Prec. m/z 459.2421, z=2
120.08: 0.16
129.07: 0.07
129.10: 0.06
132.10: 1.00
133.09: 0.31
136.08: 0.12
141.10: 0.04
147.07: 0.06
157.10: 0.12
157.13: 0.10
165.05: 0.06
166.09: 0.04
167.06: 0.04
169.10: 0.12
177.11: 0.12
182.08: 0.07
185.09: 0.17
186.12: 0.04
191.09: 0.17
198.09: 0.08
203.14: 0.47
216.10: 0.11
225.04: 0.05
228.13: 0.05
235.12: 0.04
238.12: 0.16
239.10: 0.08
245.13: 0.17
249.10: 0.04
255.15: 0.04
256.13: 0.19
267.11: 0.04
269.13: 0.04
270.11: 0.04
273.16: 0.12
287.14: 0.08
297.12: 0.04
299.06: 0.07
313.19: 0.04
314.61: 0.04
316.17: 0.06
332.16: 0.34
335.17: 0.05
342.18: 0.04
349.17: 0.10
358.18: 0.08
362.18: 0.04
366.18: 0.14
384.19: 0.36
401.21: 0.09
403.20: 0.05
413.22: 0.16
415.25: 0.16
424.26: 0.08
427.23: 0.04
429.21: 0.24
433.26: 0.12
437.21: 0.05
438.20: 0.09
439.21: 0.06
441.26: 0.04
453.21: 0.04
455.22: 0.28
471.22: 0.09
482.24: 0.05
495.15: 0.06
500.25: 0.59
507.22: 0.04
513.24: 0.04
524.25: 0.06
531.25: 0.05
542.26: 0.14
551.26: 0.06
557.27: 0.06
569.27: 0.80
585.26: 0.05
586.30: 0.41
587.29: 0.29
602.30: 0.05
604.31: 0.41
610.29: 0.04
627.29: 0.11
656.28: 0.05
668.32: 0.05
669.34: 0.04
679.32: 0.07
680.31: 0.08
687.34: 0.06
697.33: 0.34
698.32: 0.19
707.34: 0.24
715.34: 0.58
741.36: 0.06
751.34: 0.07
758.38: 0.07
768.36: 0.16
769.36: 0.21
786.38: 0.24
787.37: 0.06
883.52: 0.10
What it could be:
#1 SPFPASQAL | firm
Modifications: none
Elemental formula: C42H64N10O13
Mass error: +4.6 ppm
Source protein: Atrophin-1 (ATN1, P54259)
Residues: 397-405
Species: Homo sapiens
Observed mass: 916.470 Da
Residues whose order the peaks leave open: S1-P2
Annotated peaks:
y1	132.10
int(PA-CO)	141.10
a2	157.10
int(PA)	169.10
b2	185.09
int(SQ-H2O)	198.09
y2	203.14
int(SQ)	216.10
int(PAS-H2O)	238.12
int(PF)	245.13
int(PAS)	256.13
int(ASQ-H2O)	269.13
int(ASQ)	287.14
y3-H2O	313.19
int(FPA)	316.17
b3	332.16
int(PFP)	342.18
int(PASQ)	384.19
int(FPAS)	403.20
int(PFPA)	413.22
b4	429.21
int(PASQA)	455.22
b5-H2O	482.24
b5	500.25
b6-H2O	569.27
b6	587.29
a7	687.34
b7-H2O	697.33
b7-NH3	698.32
b7	715.34
a8	758.38
b8-H2O	768.36
b8-NH3	769.36
b8	786.38

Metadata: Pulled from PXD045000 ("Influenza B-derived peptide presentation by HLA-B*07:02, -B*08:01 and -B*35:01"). Sample organism: Homo sapiens. Sample details: strain: C1R.B*35:01; material: B-lymphoblastoid cells; genotype: transfected with HLA-B*35:01; treatment: uninfected; extract: HLA class I peptides immunopurified with W6/32 antibody; fraction: pool 7. Proteolytic digestion was not part of the sample preparation. Spectra were acquired on Q Exactive.